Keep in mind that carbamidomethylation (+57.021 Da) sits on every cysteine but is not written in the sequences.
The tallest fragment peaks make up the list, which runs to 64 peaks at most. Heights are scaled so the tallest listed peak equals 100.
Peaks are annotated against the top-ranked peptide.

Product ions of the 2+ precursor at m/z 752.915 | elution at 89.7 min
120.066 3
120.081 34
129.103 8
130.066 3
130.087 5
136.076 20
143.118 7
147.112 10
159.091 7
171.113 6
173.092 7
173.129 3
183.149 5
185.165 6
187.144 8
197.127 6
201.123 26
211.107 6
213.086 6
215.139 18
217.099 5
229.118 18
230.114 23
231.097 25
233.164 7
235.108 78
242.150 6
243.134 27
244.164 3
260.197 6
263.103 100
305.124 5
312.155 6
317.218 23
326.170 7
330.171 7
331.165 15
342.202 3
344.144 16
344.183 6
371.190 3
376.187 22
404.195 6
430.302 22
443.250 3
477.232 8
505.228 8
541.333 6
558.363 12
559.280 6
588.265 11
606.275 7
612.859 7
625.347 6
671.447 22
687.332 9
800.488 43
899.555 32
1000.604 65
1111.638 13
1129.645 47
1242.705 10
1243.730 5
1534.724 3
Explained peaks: 147.112 (y1) | 260.197 (y2) | 317.218 (y3) | 430.302 (y4) | 558.363 (y5) | 671.447 (y6) | 800.488 (y7) | 899.555 (y8) | 1000.604 (y9) | 1129.645 (y10) | 263.103 (b2) | 376.187 (b3) | 505.228 (b4) | 606.275 (b5) | 129.103 (y1-H2O) | 130.087 (y1-NH3) | 541.333 (y5-NH3) | 1111.638 (y10-H2O) | 612.859 (y11-H2O^2) | 588.265 (b5-H2O) | 687.332 (b6-H2O) | 235.108 (a2) | 477.232 (a4) | 143.118 (internal-IG-CO) | 171.113 (internal-IG) | 173.129 (internal-TV-CO) | 201.123 (internal-TV) | 211.107 (internal-VE-H2O) | 213.086 (internal-ET-H2O) | 215.139 (internal-LE-CO) | 229.118 (internal-VE) | 231.097 (internal-ET) | 242.150 (internal-LQ) | 243.134 (internal-LE) | 326.170 (internal-LET-H2O) | 342.202 (internal-VEL) | 344.183 (internal-LET) | 371.190 (internal-ELQ) | 443.250 (internal-LETV) | 120.081 (Imm-F)
Proposed peptides:
- N(deam)FLETVELQIGLK [0.99]
Elemental formula: C69H113N15O22
Monoisotopic mass: 1503.8185 Da
Matched intensity: 80%
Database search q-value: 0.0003
Protein's organism: Psylliodes chrysocephalus
Measured neutral mass: 1503.815 Da

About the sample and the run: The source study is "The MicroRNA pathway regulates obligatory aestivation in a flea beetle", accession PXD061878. Sample organism: Psylliodes chrysocephalus. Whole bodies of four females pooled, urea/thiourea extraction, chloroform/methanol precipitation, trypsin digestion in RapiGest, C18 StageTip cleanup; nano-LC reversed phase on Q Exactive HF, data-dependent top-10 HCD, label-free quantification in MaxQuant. Protease for the digest: trypsin. These are HCD spectra.